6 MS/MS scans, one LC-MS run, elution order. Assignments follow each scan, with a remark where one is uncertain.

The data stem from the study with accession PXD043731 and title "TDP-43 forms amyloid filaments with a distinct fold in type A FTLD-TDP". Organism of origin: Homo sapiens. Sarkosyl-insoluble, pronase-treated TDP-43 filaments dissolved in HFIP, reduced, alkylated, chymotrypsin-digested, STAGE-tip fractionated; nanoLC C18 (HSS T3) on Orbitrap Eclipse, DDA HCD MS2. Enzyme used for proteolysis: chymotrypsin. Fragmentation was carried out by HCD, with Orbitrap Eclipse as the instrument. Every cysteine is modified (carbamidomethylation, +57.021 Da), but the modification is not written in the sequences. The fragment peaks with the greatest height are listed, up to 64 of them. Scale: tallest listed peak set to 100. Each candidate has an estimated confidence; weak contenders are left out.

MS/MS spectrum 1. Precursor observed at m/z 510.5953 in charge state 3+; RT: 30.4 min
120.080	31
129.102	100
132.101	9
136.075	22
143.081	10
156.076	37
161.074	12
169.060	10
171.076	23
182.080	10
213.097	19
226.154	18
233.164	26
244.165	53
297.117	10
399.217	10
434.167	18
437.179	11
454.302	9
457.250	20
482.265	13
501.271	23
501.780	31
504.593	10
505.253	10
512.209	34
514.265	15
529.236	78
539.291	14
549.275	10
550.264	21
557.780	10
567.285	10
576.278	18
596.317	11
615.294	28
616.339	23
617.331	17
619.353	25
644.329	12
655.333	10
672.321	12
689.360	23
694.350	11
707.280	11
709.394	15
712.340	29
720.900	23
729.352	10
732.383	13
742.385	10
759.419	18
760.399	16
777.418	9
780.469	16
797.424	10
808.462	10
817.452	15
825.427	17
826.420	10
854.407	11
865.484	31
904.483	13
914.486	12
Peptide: QERDPSKIKWGDA
Chance of being right: 90%
Close rivals: none
Bonds covered: 5 of 12
Labelled peaks:
120.080	31	n/a
129.102	100	n/a
132.101	9	n/a
136.075	22	n/a
143.081	10	n/a
156.076	37	n/a
161.074	12	n/a
169.060	10	n/a
171.076	23	n/a
182.080	10	n/a
213.097	19	n/a
226.154	18	n/a
233.164	26	n/a
244.165	53	n/a
297.117	10	n/a
399.217	10	n/a
434.167	18	n/a
437.179	11	n/a
454.302	9	n/a
457.250	20	n/a
482.265	13	n/a
501.271	23	y9++
501.780	31	n/a
504.593	10	precursor-H2O+++
505.253	10	n/a
512.209	34	b4-NH3
514.265	15	n/a
529.236	78	b4
539.291	14	n/a
549.275	10	n/a
550.264	21	n/a
557.780	10	n/a
567.285	10	n/a
576.278	18	y5
596.317	11	n/a
615.294	28	n/a
616.339	23	n/a
617.331	17	n/a
619.353	25	n/a
644.329	12	n/a
655.333	10	n/a
672.321	12	n/a
689.360	23	y6
694.350	11	n/a
707.280	11	n/a
709.394	15	n/a
712.340	29	b12-NH3++
720.900	23	n/a
729.352	10	n/a
732.383	13	n/a
742.385	10	n/a
759.419	18	n/a
760.399	16	n/a
777.418	9	n/a
780.469	16	n/a
797.424	10	n/a
808.462	10	n/a
817.452	15	y7
825.427	17	n/a
826.420	10	n/a
854.407	11	n/a
865.484	31	n/a
904.483	13	y8
914.486	12	n/a

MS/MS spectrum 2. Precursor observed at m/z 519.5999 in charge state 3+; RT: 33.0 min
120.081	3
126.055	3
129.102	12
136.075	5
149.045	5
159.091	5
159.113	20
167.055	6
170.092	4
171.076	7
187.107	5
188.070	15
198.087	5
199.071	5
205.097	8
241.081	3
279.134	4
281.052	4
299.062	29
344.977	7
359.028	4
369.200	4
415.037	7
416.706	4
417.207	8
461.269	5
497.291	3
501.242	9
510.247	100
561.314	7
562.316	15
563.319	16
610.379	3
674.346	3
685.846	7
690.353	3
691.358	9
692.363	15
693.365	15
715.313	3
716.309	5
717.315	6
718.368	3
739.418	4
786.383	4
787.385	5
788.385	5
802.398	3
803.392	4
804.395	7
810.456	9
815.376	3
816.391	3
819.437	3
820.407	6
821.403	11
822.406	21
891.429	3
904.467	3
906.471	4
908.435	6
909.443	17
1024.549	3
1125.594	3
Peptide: SVGGMTDVAEIKGHR
Chance of being right: 90%
Close rivals: none
Bonds covered: 8 of 14
Labelled peaks:
120.081	3	n/a
126.055	3	n/a
129.102	12	n/a
136.075	5	n/a
149.045	5	n/a
159.091	5	n/a
159.113	20	a2
167.055	6	n/a
170.092	4	n/a
171.076	7	n/a
187.107	5	b2
188.070	15	n/a
198.087	5	n/a
199.071	5	n/a
205.097	8	n/a
241.081	3	n/a
279.134	4	n/a
281.052	4	n/a
299.062	29	n/a
344.977	7	n/a
359.028	4	n/a
369.200	4	y3
415.037	7	n/a
416.706	4	n/a
417.207	8	n/a
461.269	5	n/a
497.291	3	y4
501.242	9	n/a
510.247	100	n/a
561.314	7	n/a
562.316	15	n/a
563.319	16	n/a
610.379	3	y5
674.346	3	n/a
685.846	7	y13++
690.353	3	n/a
691.358	9	n/a
692.363	15	n/a
693.365	15	n/a
715.313	3	n/a
716.309	5	n/a
717.315	6	n/a
718.368	3	n/a
739.418	4	y6
786.383	4	n/a
787.385	5	n/a
788.385	5	n/a
802.398	3	n/a
803.392	4	n/a
804.395	7	n/a
810.456	9	y7
815.376	3	n/a
816.391	3	n/a
819.437	3	n/a
820.407	6	n/a
821.403	11	n/a
822.406	21	n/a
891.429	3	n/a
904.467	3	n/a
906.471	4	n/a
908.435	6	n/a
909.443	17	n/a
1024.549	3	y9
1125.594	3	y10

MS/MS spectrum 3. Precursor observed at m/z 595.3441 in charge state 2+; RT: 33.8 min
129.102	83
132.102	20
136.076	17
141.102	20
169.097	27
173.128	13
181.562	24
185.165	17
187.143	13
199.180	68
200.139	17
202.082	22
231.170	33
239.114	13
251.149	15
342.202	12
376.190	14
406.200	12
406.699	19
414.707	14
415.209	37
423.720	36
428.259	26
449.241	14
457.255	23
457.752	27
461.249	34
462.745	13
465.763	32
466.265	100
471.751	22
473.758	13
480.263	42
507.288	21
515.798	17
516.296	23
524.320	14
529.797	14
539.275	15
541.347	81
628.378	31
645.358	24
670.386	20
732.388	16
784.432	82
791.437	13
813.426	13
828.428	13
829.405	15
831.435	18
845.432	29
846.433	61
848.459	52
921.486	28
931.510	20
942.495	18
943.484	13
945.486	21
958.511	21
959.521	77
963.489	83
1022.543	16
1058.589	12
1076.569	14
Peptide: KKCVQSNIVL as its M+1 isotope
Chance of being right: 75%
Close rivals: none
Labelled peaks:
129.102	83	n/a
132.102	20	y1
136.076	17	n/a
141.102	20	n/a
169.097	27	n/a
173.128	13	n/a
181.562	24	n/a
185.165	17	n/a
187.143	13	n/a
199.180	68	n/a
200.139	17	n/a
202.082	22	n/a
231.170	33	y2
239.114	13	n/a
251.149	15	n/a
342.202	12	n/a
376.190	14	n/a
406.200	12	n/a
406.699	19	n/a
414.707	14	b7-NH3++
415.209	37	b7-NH3++ isotope
423.720	36	n/a
428.259	26	n/a
449.241	14	n/a
457.255	23	n/a
457.752	27	n/a
461.249	34	n/a
462.745	13	n/a
465.763	32	n/a
466.265	100	n/a
471.751	22	n/a
473.758	13	n/a
480.263	42	n/a
507.288	21	n/a
515.798	17	n/a
516.296	23	b4
524.320	14	n/a
529.797	14	n/a
539.275	15	n/a
541.347	81	n/a
628.378	31	n/a
645.358	24	n/a
670.386	20	n/a
732.388	16	n/a
784.432	82	n/a
791.437	13	n/a
813.426	13	n/a
828.428	13	n/a
829.405	15	n/a
831.435	18	n/a
845.432	29	b7
846.433	61	b7 isotope
848.459	52	n/a
921.486	28	n/a
931.510	20	n/a
942.495	18	n/a
943.484	13	n/a
945.486	21	n/a
958.511	21	b8
959.521	77	b8 isotope
963.489	83	n/a
1022.543	16	n/a
1058.589	12	n/a
1076.569	14	n/a

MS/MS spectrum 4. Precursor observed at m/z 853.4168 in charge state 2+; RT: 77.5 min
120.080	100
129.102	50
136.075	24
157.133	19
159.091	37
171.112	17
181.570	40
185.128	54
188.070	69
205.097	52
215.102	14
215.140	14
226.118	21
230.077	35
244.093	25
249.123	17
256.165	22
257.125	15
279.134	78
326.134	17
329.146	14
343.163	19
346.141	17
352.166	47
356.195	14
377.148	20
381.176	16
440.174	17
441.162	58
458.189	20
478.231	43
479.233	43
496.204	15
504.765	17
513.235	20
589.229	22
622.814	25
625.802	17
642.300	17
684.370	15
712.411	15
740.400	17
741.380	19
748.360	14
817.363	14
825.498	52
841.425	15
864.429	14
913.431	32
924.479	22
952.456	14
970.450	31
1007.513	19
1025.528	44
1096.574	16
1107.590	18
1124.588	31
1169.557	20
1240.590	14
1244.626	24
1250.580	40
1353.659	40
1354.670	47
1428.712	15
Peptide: IAAQGPKEETVNDFW as its M+1 isotope
Chance of being right: 99%
Close rivals: none
Bonds covered: 7 of 14
Labelled peaks:
120.080	100	F immonium
129.102	50	n/a
136.075	24	n/a
157.133	19	a2
159.091	37	W immonium
171.112	17	n/a
181.570	40	n/a
185.128	54	b2
188.070	69	n/a
205.097	52	y1
215.102	14	n/a
215.140	14	n/a
226.118	21	n/a
230.077	35	n/a
244.093	25	n/a
249.123	17	n/a
256.165	22	b3
257.125	15	internal AQG
279.134	78	n/a
326.134	17	n/a
329.146	14	internal VND
343.163	19	n/a
346.141	17	n/a
352.166	47	y2
356.195	14	n/a
377.148	20	internal NDF
381.176	16	n/a
440.174	17	n/a
441.162	58	n/a
458.189	20	n/a
478.231	43	n/a
479.233	43	n/a
496.204	15	n/a
504.765	17	n/a
513.235	20	n/a
589.229	22	n/a
622.814	25	n/a
625.802	17	n/a
642.300	17	n/a
684.370	15	n/a
712.411	15	n/a
740.400	17	n/a
741.380	19	n/a
748.360	14	n/a
817.363	14	n/a
825.498	52	n/a
841.425	15	n/a
864.429	14	n/a
913.431	32	n/a
924.479	22	b9
952.456	14	n/a
970.450	31	n/a
1007.513	19	b10-H2O
1025.528	44	b10
1096.574	16	n/a
1107.590	18	n/a
1124.588	31	b11
1169.557	20	n/a
1240.590	14	n/a
1244.626	24	n/a
1250.580	40	n/a
1353.659	40	b13
1354.670	47	b13 isotope
1428.712	15	n/a

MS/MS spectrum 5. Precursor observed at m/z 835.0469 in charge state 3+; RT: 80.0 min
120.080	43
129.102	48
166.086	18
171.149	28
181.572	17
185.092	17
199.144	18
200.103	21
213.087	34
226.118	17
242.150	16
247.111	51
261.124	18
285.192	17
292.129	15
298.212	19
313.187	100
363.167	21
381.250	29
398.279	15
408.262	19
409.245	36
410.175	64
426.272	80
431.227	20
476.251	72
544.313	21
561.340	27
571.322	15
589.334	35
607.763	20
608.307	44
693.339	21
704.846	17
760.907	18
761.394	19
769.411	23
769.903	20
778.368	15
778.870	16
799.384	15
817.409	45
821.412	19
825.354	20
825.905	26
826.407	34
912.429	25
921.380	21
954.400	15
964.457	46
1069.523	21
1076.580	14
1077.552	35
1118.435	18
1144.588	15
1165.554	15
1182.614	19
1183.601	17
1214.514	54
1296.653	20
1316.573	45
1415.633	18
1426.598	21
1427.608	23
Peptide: AALEKGCSFLPDPYQ(+0.98)KQCDQF
Chance of being right: 70%
Close rivals: AALEKGCSFLPDPYQKQCDQ(+0.98)F - 10%; AALEKGCSFLPDPYQKQ(+0.98)CDQF - 5%
Same sequence; the site is what is uncertain.
Labelled peaks (first sequence):
120.080	43	F immonium
129.102	48	n/a
166.086	18	y1
171.149	28	n/a
181.572	17	n/a
185.092	17	n/a
199.144	18	n/a
200.103	21	n/a
213.087	34	n/a
226.118	17	n/a
242.150	16	n/a
247.111	51	n/a
261.124	18	n/a
285.192	17	n/a
292.129	15	n/a
298.212	19	n/a
313.187	100	n/a
363.167	21	n/a
381.250	29	n/a
398.279	15	n/a
408.262	19	n/a
409.245	36	n/a
410.175	64	n/a
426.272	80	n/a
431.227	20	n/a
476.251	72	n/a
544.313	21	n/a
561.340	27	n/a
571.322	15	n/a
589.334	35	n/a
607.763	20	y9++
608.307	44	n/a
693.339	21	n/a
704.846	17	n/a
760.907	18	n/a
761.394	19	n/a
769.411	23	n/a
769.903	20	n/a
778.368	15	n/a
778.870	16	n/a
799.384	15	b8-H2O
817.409	45	n/a
821.412	19	n/a
825.354	20	y6
825.905	26	n/a
826.407	34	n/a
912.429	25	n/a
921.380	21	n/a
954.400	15	y7
964.457	46	b9
1069.523	21	n/a
1076.580	14	n/a
1077.552	35	b10
1118.435	18	n/a
1144.588	15	n/a
1165.554	15	n/a
1182.614	19	n/a
1183.601	17	n/a
1214.514	54	y9
1296.653	20	n/a
1316.573	45	n/a
1415.633	18	n/a
1426.598	21	y11
1427.608	23	y11 isotope

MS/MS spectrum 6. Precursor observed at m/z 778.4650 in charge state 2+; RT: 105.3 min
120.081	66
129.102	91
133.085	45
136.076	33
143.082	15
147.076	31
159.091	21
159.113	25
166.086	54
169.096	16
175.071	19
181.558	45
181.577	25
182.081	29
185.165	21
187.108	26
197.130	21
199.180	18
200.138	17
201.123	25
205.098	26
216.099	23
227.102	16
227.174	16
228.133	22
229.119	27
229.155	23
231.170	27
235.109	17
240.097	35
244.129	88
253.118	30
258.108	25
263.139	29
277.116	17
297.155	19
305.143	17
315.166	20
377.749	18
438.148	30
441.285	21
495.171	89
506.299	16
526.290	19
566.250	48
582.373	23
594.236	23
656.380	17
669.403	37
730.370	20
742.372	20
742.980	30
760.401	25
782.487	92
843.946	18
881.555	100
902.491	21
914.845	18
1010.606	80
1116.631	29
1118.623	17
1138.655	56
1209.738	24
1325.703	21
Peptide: ALGRLASIVEQVSVL as its M+1 isotope
Chance of being right: 99%
Close rivals: none
Bonds covered: 7 of 14
Labelled peaks:
120.081	66	n/a
129.102	91	n/a
133.085	45	n/a
136.076	33	n/a
143.082	15	n/a
147.076	31	n/a
159.091	21	n/a
159.113	25	n/a
166.086	54	n/a
169.096	16	n/a
175.071	19	n/a
181.558	45	n/a
181.577	25	n/a
182.081	29	n/a
185.165	21	n/a
187.108	26	n/a
197.130	21	n/a
199.180	18	n/a
200.138	17	n/a
201.123	25	n/a
205.098	26	n/a
216.099	23	n/a
227.102	16	n/a
227.174	16	n/a
228.133	22	n/a
229.119	27	n/a
229.155	23	n/a
231.170	27	y2
235.109	17	n/a
240.097	35	n/a
244.129	88	n/a
253.118	30	n/a
258.108	25	n/a
263.139	29	n/a
277.116	17	n/a
297.155	19	internal QVS-H2O
305.143	17	n/a
315.166	20	internal QVS
377.749	18	n/a
438.148	30	n/a
441.285	21	b9++
495.171	89	n/a
506.299	16	n/a
526.290	19	n/a
566.250	48	n/a
582.373	23	b6
594.236	23	n/a
656.380	17	n/a
669.403	37	b7
730.370	20	n/a
742.372	20	n/a
742.980	30	n/a
760.401	25	n/a
782.487	92	b8
843.946	18	n/a
881.555	100	b9
902.491	21	n/a
914.845	18	n/a
1010.606	80	b10
1116.631	29	n/a
1118.623	17	n/a
1138.655	56	b11
1209.738	24	n/a
1325.703	21	n/a